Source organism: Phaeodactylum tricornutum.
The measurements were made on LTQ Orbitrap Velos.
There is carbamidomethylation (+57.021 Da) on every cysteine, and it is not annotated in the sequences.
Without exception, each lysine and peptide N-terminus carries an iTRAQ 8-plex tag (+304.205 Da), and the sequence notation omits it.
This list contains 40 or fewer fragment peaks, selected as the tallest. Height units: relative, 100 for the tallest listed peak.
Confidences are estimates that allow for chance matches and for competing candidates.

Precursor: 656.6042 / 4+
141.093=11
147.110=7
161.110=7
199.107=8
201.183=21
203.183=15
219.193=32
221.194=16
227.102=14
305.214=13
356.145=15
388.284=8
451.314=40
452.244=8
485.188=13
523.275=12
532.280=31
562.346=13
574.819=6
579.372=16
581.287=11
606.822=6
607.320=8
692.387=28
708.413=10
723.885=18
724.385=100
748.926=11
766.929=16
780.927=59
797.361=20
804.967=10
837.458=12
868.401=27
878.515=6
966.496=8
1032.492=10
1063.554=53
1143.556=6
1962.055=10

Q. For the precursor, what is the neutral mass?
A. 2622.388 Da [(m/z − 1.00728) × 4].

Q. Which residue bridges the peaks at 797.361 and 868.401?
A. The residue matching the gap of 71.040 is alanine (A), residue mass 71.037.

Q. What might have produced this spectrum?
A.
1. M[Oxidation]ESEAFKIPEEEQK (prob. 99%)

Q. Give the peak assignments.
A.
451.314	y1
579.372	y2
708.413	y3
837.458	y4
966.496	y5
1063.554	y6
532.280	y6++
804.967	y8++
878.515	y9++
452.244	b1
581.287	b2
797.361	b4
868.401	b5
724.385	b7++
780.927	b8++
562.346	y2-NH3
523.275	y6-H2O++
199.107	int(PE-CO)
227.102	int(PE)
356.145	int(PEE)
485.188	int(PEEE)
305.214	intact tag

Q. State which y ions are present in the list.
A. y1, y2, y3, y4, y5, y6, y8 and y9.